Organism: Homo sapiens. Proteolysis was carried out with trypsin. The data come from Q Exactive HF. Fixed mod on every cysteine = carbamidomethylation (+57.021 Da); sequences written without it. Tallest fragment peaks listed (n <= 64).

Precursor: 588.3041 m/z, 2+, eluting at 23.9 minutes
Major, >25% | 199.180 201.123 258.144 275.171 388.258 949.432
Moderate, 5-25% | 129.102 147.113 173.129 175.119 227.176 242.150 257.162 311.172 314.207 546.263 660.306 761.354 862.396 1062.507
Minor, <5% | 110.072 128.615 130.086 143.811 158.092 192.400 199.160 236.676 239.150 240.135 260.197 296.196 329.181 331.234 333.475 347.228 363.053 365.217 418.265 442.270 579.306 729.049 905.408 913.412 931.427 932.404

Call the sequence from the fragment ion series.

Precursor m/z 588.3041 at 2+ works out to 1174.594 Da neutral mass.

y series, read from the C-terminus, beginning at water plus a proton (19.018):
y1 175.119: +156.101 = R
y(n) 546.263: +371.144 = an unresolved gap
y(n) 660.306: +114.043 = N
y(n) 761.354: +101.048 = T
y(n) 862.396: +101.042 = T
y(n) 949.432: +87.036 = S
y(n) 1062.507: +113.075 = L/I
MH+ minus the last y ion: 113.09 = L/I

b ladder (N-terminus first), start = proton (1.007):
b2 227.176: +226.169 = a mass that would fit L/I + L/I
b3 314.207: +87.031 = S

Result: LLSTTN(371.144 Da)R, incomplete where a mass is shown. Any L could be I.

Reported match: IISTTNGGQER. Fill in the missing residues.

Gap 371.144 -> GGQE (371.144)
Its calculated mass is 1174.594 Da, and the precursor gives 1174.594.

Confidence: secure
Annotated peaks: y1-NH3 = 158.092, IS-CO internal = 173.129, y1 = 175.119, a2 = 199.180, IS internal = 201.123, b2 = 227.176, b3-H2O = 296.196, b3 = 314.207, y5 = 546.263, y6 = 660.306, y7 = 761.354, y8 = 862.396, y9-H2O = 931.427, y9-NH3 = 932.404, y9 = 949.432, y10 = 1062.507